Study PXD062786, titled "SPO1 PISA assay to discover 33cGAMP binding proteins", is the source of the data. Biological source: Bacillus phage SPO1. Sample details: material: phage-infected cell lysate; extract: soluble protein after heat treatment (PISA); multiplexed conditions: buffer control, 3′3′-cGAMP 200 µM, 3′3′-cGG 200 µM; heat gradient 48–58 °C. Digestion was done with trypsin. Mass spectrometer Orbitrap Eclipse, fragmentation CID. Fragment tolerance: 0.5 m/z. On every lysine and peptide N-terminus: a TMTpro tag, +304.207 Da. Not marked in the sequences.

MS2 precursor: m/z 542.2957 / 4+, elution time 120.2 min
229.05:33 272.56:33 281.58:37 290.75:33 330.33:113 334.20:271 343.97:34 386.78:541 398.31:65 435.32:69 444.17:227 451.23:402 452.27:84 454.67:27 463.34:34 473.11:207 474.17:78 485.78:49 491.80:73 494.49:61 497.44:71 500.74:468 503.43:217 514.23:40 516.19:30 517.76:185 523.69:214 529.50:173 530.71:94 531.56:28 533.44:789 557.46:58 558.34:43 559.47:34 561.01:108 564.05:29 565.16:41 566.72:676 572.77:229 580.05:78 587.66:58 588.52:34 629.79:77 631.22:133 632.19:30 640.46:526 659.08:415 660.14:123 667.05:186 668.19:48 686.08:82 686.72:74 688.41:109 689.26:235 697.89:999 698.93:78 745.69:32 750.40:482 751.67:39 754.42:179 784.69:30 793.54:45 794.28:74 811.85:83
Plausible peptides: {"PAADLDFSHIQSEK": "almost certain"}
Cleavages seen: 12 of 13 | Observed mass: 2165.154 Da | Order not fixed by the main ion series: P1-A2
Annotation: 697.89 y9²⁺, 566.72 y7²⁺, 386.78 b5²⁺, 640.46 y8²⁺, 750.40 b11²⁺, 659.08 b4, 451.23 y1, 334.20 y3²⁺, 444.17 b6²⁺, 503.43 y10³⁺, 473.11 b2, 667.05 y3, 517.76 b7²⁺, 754.42 y10²⁺, 631.22 a4 or y8-H2O²⁺, 660.14 b4 iso1, 561.01 b8²⁺, 452.27 y1 iso1, 811.85 y11²⁺, 686.08 b10²⁺, 474.17 b2 iso1, 580.05 y2, 629.79 b9²⁺, 668.19 y3 iso1, 516.19 a3